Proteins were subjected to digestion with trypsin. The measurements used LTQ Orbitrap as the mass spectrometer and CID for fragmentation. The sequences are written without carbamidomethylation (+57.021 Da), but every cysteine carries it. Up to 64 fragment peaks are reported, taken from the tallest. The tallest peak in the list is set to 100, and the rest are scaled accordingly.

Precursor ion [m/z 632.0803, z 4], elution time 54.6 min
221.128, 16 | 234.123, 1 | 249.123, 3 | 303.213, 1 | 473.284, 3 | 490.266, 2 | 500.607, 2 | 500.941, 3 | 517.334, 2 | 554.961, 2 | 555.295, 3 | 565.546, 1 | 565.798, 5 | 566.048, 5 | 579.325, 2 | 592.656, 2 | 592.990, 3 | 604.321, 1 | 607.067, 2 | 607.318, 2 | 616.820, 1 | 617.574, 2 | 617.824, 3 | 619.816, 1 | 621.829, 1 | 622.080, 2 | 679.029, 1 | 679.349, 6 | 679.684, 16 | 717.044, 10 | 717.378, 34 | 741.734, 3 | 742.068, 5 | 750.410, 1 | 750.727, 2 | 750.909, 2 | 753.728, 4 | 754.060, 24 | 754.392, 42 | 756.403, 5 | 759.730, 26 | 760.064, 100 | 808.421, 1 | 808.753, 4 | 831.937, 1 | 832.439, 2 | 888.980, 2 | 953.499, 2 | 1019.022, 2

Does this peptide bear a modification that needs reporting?
Nope.

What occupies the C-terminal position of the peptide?
Lysine, written K.

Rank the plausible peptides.
  TFQLMELYGREPDLSLDIKEK (prob. 0.99)

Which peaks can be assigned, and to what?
[(221.13, "a2"), (249.12, "b2"), (473.28, "y8++"), (490.27, "b4"), (500.61, "y13+++"), (500.94, "y13+++ 13C"), (517.33, "y4"), (554.96, "y14+++"), (555.30, "y14+++ 13C"), (579.33, "y10++"), (592.66, "y15+++"), (592.99, "y15+++ 13C"), (679.35, "y17+++"), (717.04, "y18+++"), (750.41, "y13++"), (750.73, "b19+++"), (750.91, "y13++ 13C"), (759.73, "y19+++"), (808.75, "y20+++"), (831.94, "y14++"), (832.44, "y14++ 13C")]

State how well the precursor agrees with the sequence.
Against the calculated m/z of 632.0794, the error is +1.5 ppm.

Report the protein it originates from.
Major urinary protein 3 (Mup3, P04939), residues 135 to 155.

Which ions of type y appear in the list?
y4, y8, y10, y13, y14, y15, y17, y18, y19 and y20.

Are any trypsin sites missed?
No cut occurred after R10 and K19, so the count is 2.